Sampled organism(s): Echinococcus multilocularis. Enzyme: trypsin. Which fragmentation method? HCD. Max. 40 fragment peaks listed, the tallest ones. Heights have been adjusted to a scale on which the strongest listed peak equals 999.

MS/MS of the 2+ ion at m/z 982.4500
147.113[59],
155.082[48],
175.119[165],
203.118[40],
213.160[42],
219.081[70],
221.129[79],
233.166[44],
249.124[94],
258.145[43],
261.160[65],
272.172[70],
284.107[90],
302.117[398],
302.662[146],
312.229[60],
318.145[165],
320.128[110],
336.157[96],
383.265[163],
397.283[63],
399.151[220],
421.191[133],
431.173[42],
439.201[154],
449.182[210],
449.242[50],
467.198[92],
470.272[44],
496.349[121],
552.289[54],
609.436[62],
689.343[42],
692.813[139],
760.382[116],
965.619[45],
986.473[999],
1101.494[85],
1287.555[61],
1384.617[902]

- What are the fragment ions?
  * 986.473 = y9
* 1384.617 = y13
* 302.117 = b3-H2O
* 399.151 = int(PGED)
* 449.182 = b4-H2O
* 318.145 = int(STF-H2O)
* 175.119 = y1
* 439.201 = a4
* 692.813 = y13++
* 760.382 = y7
* 320.128 = b3
* 336.157 = int(STF)
* 249.124 = int(TF)
* 467.198 = b4
* 1101.494 = y10
* 221.129 = int(TF-CO)
* 219.081 = b2
* 272.172 = y2
* 261.160 = int(FI)
* 1287.555 = y12
* 449.242 = int(STFI)
* 155.082 = int(PG)
* 233.166 = int(FI-CO)
* 689.343 = y6

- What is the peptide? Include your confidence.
  MSTFIPGEDPEASAQMPR (very strong)

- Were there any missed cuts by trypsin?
  None were missed.

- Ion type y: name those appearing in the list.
  y1, y2, y6, y7, y9, y10, y12 and y13.

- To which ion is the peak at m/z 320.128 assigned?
  Peak at m/z 320.128, assigned b3: the first 3 residues (MST), charge 1+.